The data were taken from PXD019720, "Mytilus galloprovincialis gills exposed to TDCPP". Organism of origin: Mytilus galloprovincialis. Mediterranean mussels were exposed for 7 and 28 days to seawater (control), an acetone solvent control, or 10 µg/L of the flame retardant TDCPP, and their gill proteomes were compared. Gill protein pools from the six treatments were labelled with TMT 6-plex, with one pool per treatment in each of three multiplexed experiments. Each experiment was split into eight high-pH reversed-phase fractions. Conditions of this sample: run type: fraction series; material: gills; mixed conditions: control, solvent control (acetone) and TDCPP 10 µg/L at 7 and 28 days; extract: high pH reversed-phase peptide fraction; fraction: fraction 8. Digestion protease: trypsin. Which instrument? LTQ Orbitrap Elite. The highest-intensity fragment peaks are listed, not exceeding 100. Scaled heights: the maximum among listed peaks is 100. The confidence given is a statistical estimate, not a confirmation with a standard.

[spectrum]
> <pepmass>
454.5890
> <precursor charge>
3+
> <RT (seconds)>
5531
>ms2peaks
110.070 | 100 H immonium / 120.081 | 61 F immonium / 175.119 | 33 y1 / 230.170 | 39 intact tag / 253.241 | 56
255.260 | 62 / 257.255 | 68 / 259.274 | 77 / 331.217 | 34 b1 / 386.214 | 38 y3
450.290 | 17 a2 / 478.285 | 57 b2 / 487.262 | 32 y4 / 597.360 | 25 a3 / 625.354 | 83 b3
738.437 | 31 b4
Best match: [+229.1629]-TFFIHTPNR (very high, 99%)
Mass error: -0.2 ppm
Cleavages seen: 7 of 8
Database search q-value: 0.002
Protein: 3-phosphoinositide-dependent protein kinase 1 (MGAL_10B078445, A0A8B6HLU0)
Position in protein: 429-437
Organism: Mytilus galloprovincialis